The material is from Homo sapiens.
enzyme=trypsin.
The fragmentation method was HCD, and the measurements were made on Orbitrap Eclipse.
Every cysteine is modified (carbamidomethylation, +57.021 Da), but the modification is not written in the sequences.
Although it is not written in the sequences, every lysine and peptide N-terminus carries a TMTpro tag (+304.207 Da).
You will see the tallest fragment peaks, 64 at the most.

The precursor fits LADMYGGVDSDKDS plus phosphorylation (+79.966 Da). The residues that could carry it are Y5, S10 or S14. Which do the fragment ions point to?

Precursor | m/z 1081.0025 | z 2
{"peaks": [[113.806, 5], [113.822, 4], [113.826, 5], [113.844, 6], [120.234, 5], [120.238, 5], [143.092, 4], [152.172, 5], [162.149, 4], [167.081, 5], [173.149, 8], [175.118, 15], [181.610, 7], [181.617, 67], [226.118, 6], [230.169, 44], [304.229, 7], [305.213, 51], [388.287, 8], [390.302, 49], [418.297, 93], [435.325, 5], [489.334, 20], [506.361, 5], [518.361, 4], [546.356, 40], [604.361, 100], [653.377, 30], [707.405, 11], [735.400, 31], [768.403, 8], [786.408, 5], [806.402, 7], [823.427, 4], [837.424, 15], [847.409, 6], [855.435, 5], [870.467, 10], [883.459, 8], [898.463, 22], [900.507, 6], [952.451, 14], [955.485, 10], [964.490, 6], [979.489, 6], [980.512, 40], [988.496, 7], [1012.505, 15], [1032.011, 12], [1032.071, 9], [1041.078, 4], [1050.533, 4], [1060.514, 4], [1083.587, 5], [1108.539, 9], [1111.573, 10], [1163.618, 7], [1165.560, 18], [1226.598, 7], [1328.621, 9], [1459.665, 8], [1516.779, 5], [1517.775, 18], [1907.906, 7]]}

Placement on S10 fits y3 at 653.377 and y4 at 768.403; placement on S14 does not. A fit to b5 at 898.463, b7 at 1012.505 and b8 at 1111.573 is obtained with S10 and not with Y5. With the modification at S10, the peptide reads LADMYGGVDS[Phospho]DKDS.

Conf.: 0.99
What each peak is: 604.361 (b3); 418.297 (b1); 305.213 (cleaved tag); 390.302 (a1); 735.400 (b4); 653.377 (y3); 898.463 (b5); 489.334 (b2); 1165.560 (y9-H3PO4); 837.424 (y5-H3PO4); 1012.505 (b7); 952.451 (y6-H3PO4); 1032.011 (precursor-H3PO4^2+); 707.405 (a4); 1111.573 (b8); 955.485 (b6); 870.467 (a5); 1328.621 (y10-H3PO4); 1108.539 (y8-H3PO4); 768.403 (y4); 1459.665 (y11-H3PO4); 1226.598 (b9); 979.489 (b13-H3PO4^2+)